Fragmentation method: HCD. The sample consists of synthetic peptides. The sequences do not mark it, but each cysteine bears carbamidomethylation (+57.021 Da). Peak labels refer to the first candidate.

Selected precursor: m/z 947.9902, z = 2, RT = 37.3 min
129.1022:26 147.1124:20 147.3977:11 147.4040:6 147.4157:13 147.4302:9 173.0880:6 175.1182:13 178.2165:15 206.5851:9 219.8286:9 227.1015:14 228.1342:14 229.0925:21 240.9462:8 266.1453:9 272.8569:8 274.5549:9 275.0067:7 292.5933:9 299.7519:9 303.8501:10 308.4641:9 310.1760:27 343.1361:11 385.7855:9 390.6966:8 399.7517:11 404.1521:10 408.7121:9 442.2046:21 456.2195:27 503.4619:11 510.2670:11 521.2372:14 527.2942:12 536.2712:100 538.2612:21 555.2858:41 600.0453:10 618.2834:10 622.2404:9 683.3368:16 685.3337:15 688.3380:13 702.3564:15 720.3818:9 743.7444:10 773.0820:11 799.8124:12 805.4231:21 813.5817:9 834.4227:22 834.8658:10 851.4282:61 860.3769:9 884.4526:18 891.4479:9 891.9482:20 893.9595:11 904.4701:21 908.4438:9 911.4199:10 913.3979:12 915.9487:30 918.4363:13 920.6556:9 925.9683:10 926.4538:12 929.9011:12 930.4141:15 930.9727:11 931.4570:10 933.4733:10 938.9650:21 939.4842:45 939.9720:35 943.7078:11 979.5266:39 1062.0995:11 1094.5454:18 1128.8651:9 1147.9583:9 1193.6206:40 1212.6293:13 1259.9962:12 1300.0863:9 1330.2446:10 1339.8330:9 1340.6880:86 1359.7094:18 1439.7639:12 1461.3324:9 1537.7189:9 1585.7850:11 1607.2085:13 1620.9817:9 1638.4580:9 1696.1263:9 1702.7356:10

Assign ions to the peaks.
147.1124 y1+ | 310.1760 y2+ | 536.2712 y4+ | 683.3368 y5+ | 851.4282 y7+ | 979.5266 y8+ | 1094.5454 y9+ | 1193.6206 y10+ | 1340.6880 y11+ | 1439.7639 y12+ | 720.3818 y12++ | 834.4227 y14++ | 891.4479 y15++ | 228.1342 b2+ | 456.2195 b4+ | 555.2858 b5+ | 702.3564 b6+ | 1212.6293 b11+ | 1359.7094 b12+ | 1585.7850 b14+ | 129.1022 y1-H2O+ | 538.2612 b5-NH3+ | 685.3337 b6-NH3+ | 527.2942 a5+ | 939.4842 prec-NH3++ | 227.1015 internal PE | 229.0925 internal NN | 343.1361 internal NNN | 442.2046 internal NNNV

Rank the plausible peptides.
INNNVFVDKPAFPEYK
Match confidence: 99%